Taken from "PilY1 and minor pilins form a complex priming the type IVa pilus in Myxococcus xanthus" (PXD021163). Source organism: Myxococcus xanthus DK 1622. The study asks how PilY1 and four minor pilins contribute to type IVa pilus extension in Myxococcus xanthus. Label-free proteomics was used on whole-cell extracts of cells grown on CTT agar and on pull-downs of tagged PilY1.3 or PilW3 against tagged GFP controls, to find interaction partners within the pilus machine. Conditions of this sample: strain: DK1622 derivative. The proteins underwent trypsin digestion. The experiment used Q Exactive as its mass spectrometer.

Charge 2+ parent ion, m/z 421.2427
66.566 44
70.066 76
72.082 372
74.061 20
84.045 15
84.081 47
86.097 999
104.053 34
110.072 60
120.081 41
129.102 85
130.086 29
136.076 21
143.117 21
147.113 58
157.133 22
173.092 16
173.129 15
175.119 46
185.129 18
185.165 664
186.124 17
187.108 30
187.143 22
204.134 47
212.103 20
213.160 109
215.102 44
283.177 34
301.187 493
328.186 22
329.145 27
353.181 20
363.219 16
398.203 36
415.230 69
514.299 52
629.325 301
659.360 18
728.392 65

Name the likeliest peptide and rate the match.
LVDVNPGK
ID confidence: near certain, 99%

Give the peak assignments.
imm L/I = 86.097; a2 = 185.165; y3 = 301.187; imm V = 72.082; y6 = 629.325; b2 = 213.160; y1-H2O = 129.102; imm P = 70.066; y4 = 415.230; y7 = 728.392; y1 = 147.113; y5 = 514.299; imm K-NH3 = 84.081; y2 = 204.134; internal-VD = 215.102; y4-NH3 = 398.203; y3-H2O = 283.177; y2-NH3 = 187.108; y1-NH3 = 130.086; internal-DVN = 329.145; b3 = 328.186; internal-NP = 212.103; y2-H2O = 186.124

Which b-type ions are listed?
b2 and b3.

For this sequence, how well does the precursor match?
The m/z calculates to 421.2425, so the error is +0.4 ppm.

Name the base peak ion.
Ion imm L/I is the peak at m/z 86.097: the immonium ion of leucine or isoleucine.